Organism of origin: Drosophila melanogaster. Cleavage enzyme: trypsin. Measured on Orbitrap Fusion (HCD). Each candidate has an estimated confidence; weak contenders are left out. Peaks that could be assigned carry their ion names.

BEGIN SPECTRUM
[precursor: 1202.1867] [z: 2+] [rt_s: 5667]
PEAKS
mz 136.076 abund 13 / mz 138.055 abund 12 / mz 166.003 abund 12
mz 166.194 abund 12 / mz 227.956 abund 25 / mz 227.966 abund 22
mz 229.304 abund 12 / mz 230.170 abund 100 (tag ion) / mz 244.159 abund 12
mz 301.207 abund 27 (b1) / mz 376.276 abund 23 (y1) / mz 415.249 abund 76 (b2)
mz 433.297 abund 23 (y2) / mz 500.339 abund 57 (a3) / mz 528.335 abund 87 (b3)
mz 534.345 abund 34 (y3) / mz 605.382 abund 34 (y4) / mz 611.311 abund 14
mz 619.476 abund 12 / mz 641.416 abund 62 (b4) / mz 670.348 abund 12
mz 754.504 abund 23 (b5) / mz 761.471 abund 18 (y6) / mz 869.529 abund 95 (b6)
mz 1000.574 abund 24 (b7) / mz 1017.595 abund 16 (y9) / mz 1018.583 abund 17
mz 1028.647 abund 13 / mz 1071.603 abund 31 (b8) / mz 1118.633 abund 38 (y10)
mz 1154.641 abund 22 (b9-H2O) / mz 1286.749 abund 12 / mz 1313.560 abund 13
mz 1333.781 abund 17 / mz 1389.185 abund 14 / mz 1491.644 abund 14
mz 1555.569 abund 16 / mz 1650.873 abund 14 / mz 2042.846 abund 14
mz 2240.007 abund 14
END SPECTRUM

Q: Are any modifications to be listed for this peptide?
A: Yes, record a TMT 6/10/11-plex tag on the N-terminus and a TMT 6/10/11-plex tag on K20.

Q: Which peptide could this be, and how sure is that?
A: [TMT6plex]-ANIILDMATLTGAQGVATGK[TMT6plex]
Assignment confidence: near certain
Other possibilities: none found

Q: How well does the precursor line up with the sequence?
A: Error -0.8 ppm vs. calculated m/z 1202.1877.

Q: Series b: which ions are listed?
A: b1, b2, b3, b4, b5, b6, b7 and b8.

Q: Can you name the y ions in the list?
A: y1, y2, y3, y4, y6, y9 and y10.

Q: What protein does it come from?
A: Granny smith, isoform F (grsm, A0A0C4FEI8), residues 503 to 522.